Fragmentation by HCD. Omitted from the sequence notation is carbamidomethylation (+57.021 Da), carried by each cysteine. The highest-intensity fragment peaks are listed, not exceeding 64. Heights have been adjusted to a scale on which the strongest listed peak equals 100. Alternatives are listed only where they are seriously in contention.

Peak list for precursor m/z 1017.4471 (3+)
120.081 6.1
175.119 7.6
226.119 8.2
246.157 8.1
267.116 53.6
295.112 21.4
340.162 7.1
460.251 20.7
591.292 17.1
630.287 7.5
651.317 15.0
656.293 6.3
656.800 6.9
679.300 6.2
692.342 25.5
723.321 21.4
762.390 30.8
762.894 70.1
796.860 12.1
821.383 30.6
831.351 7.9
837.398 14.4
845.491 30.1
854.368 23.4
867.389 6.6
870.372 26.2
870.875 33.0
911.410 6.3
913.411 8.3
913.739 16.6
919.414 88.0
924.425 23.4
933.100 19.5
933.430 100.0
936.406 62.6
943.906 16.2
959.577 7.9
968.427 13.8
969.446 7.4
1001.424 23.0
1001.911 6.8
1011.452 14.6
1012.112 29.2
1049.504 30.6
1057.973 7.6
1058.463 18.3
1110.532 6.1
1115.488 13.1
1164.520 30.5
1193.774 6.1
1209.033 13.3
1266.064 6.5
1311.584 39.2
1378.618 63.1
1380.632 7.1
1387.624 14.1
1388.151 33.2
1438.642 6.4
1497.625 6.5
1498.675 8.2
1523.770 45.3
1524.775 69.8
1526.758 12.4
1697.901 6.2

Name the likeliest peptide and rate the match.
MYPQNPDHVLDQDGEFDLDETMDVAR (prob. 0.99)

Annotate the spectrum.
  120.081 imm(F)
  175.119 y1
  226.119 PQ internal
  246.157 y2
  267.116 a2
  295.112 b2
  340.162 PQN internal
  460.251 y4
  591.292 y5
  656.293 y11²⁺
  656.800 y11²⁺ 13C
  692.342 y6
  821.383 y7
  870.372 b15²⁺
  870.875 y15²⁺
  919.414 y24³⁺
  936.406 y8
  943.906 b16²⁺
  1001.424 b17²⁺
  1011.452 precursor-H2O³⁺
  1049.504 y9
  1057.973 b18²⁺
  1115.488 b19²⁺
  1164.520 y10
  1209.033 y21²⁺
  1266.064 y22²⁺
  1311.584 y11
  1378.618 y24²⁺
  1438.642 b12